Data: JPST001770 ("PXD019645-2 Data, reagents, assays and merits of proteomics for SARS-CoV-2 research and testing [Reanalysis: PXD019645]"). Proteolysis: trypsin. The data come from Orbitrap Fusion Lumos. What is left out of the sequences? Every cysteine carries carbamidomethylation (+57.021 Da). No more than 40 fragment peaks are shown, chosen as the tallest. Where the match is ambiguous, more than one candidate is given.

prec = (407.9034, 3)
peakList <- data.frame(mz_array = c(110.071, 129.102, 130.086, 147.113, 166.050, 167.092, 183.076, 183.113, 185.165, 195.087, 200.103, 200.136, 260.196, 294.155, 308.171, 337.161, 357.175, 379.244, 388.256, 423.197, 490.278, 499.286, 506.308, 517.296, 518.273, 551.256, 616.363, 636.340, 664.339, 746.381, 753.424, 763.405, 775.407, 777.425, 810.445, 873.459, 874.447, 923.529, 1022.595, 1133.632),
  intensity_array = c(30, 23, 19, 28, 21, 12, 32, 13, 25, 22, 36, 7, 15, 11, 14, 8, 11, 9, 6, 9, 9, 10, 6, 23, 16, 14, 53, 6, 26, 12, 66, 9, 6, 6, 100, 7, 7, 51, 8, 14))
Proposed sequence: AQVLGHVEQLK, 0.99
PTMs: none | Monoisotopic mass: 1220.6877 Da | Precursor error: +0.5 ppm | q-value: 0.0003 | Precursor neutral mass: 1220.688 Da
Fragment annotation: 147.113 y1+, 260.196 y2+, 388.256 y3+, 517.296 y4+, 616.363 y5+, 753.424 y6+, 810.445 y7+, 923.529 y8+, 1022.595 y9+, 200.103 b2+, 129.102 y1-H2O+, 130.086 y1-NH3+, 499.286 y4-H2O+, 1133.632 y10-NH3+, 183.076 b2-NH3+, 167.092 internal GH-CO, 195.087 internal GH, 294.155 internal GHV, 308.171 internal LGH, 357.175 internal VEQ, 423.197 internal GHVE, 110.071 H immonium